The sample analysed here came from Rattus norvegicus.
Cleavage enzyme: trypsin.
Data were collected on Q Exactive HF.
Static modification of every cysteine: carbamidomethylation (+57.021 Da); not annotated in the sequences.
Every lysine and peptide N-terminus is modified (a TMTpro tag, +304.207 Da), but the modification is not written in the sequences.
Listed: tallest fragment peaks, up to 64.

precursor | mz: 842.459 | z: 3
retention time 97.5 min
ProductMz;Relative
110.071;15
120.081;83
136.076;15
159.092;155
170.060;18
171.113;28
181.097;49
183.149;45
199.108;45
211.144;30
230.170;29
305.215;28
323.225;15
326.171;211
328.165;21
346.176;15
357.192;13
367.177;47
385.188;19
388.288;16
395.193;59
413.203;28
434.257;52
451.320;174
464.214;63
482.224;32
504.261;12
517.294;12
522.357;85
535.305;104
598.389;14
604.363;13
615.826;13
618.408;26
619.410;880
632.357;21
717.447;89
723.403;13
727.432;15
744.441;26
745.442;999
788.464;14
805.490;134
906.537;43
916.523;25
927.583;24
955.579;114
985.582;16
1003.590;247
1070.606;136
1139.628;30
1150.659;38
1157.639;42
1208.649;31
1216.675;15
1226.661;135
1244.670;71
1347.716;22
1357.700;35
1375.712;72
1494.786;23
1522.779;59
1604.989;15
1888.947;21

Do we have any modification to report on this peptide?
No, none.

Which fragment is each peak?
b4 = 745.442; y3 = 619.410; y6 = 1003.590; int. PID = 326.171; y1 = 451.320; Imm-W = 159.092; b7 = 1070.606; b9-H2O = 1226.661; y4 = 805.490; b6 = 955.579; b2 = 535.305; a4 = 717.447; y2 = 522.357; Imm-F = 120.081; b10 = 1375.712; b9 = 1244.670; b11 = 1522.779; b1 = 434.257; int. TP-H2O = 181.097; int. PTW-H2O = 367.177; int. PL-CO = 183.149; int. TP = 199.108; y5 = 906.537; b8 = 1157.639; y7 = 1150.659; b10-H2O = 1357.700; int. PL = 211.144; b8-H2O = 1139.628; int. TP-CO = 171.113; tag ion = 305.215; int. PIDS = 413.203; a6 = 927.583; a11 = 1494.786; a10 = 1347.716; b3 = 632.357; int. FPT-H2O = 328.165; b14-H2O = 1888.947; int. PTW = 385.188; y6-H2O = 985.582; b4-H2O = 727.432; int. FPT = 346.176; a9 = 1216.675; y4-NH3 = 788.464; a3 = 604.363; b2-H2O = 517.294

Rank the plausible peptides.
ETPLPIDSSMFPTWPAK (99%)